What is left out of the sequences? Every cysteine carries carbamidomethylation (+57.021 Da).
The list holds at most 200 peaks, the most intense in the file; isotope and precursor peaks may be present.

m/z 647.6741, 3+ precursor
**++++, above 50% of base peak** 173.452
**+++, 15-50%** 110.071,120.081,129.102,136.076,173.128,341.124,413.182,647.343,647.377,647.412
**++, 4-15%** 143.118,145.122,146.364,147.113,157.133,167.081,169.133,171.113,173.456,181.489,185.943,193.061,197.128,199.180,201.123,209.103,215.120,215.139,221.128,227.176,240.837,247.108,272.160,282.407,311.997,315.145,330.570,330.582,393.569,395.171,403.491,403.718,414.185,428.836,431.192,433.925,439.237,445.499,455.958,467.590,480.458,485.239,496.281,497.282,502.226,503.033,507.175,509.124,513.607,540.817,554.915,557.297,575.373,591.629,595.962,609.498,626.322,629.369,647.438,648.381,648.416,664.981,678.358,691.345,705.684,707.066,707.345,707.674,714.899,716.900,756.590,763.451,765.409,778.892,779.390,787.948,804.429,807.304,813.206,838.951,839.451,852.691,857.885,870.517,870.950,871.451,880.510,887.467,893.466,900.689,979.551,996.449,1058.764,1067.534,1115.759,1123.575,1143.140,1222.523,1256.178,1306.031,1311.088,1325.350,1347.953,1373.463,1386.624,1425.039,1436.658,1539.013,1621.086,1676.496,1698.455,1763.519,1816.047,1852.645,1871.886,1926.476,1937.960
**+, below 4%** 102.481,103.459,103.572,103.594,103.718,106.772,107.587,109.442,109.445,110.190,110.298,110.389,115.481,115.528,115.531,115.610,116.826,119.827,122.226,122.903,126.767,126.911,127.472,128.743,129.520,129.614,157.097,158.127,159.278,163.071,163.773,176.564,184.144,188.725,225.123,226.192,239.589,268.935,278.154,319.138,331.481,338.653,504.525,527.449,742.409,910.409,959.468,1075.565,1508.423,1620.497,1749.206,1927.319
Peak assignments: {"147.11": "y1", "278.15": "y2", "691.35": "y7", "804.43": "y8", "778.89": "y14(2+)", "870.95": "y16(2+)", "201.12": "b2", "272.16": "b3", "403.72": "b7(2+)", "439.24": "b8(2+)", "129.10": "y1-H2O", "887.47": "y9-CH4SO", "838.95": "y16-CH4SO(2+)", "173.13": "a2", "110.07": "immonium H", "120.08": "immonium F", "779.39": "y14(2+) 13C", "839.45": "y16-CH4SO(2+) 13C", "871.45": "y16(2+) 13C"}
Hits: {"SIALHFHALM[+15.9949]IAEGVGMK": "90%"}
Calculated monoisotopic mass: 1940.0012 Da
Precursor mass error: -0.4 ppm
Explained intensity: 19%
Bond coverage: 9 of 17
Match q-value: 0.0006
From protein: Aldehyde oxidoreductase (SMUL_2101, A0AA86AMD8)
Protein positions: 388-405

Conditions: The study covers Sulfurospirillum multivorans and Sulfurospirillum cavolei NBRC 109482. Recorded for this sample: material: cells; extract: crude extract, short SDS gel cleanup. Peptides were produced with trypsin as the protease. The mass spectrometer used was Orbitrap Fusion, with HCD as the fragmentation method.